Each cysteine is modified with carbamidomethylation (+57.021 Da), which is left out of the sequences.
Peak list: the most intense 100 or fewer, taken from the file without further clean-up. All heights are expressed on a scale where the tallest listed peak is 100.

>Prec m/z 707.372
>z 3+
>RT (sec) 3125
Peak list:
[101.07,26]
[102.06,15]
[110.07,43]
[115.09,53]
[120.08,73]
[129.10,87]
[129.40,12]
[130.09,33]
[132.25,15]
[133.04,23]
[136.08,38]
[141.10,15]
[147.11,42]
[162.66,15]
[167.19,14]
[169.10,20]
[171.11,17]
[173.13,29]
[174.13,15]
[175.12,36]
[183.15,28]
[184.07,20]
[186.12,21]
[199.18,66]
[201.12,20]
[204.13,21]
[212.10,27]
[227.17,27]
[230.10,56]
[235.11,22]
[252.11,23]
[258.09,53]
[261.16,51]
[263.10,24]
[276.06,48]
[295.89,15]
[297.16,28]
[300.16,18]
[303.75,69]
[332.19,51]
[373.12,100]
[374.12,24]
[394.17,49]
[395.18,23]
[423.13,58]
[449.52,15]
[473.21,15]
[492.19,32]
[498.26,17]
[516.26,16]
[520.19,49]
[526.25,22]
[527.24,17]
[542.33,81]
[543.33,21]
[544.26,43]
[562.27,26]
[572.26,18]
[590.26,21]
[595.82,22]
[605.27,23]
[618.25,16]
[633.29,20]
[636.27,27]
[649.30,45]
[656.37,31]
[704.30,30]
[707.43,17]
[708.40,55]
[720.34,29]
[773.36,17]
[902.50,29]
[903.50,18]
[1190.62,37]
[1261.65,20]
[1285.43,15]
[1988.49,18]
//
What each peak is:
* 147.11 = y1 +K
* 204.13 = y2 +G
* 261.16 = y3 +G
* 332.19 = y4 +A
* 542.33 = y6 +PI
* 656.37 = y7 +N
* 1190.62 = y12
* 595.82 = y12²⁺
* 1261.65 = y13 +A
* 227.17 = b2 +LI
* 129.10 = y1-H2O
* 130.09 = y1-NH3
* 186.12 = y2-H2O
* 199.18 = a2
* 297.16 = PAQ internal
* 373.12 = PCD internal
* 423.13 = CDF internal
* 520.19 = PCDF internal
* 649.30 = PAQTHN internal
* 704.30 = PCDFIA internal
* 101.07 = immonium Q
* 110.07 = immonium H
* 120.08 = immonium F
* 133.04 = immonium C(cam)
* 374.12 = PCD internal iso1
* 543.33 = y6 iso1
Top hit: LIPCDFIAPAQTHNPIAGGK, probability 0.90
Mods: only the fixed ones
Theoretical neutral mass: 2119.0884 Da
Share of listed intensity explained: 46%
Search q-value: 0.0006
Protein's organism: Drosophila melanogaster
Order taken from the database: P3-I7, P9-H13, P15-I16

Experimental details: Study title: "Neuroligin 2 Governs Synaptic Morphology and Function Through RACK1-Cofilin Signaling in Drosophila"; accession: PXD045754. Organism(s): Drosophila melanogaster. The sample: extract: affinity pull-down. Enzymatic digestion was performed using trypsin. Precursors were fragmented using HCD; instrument: Q Exactive.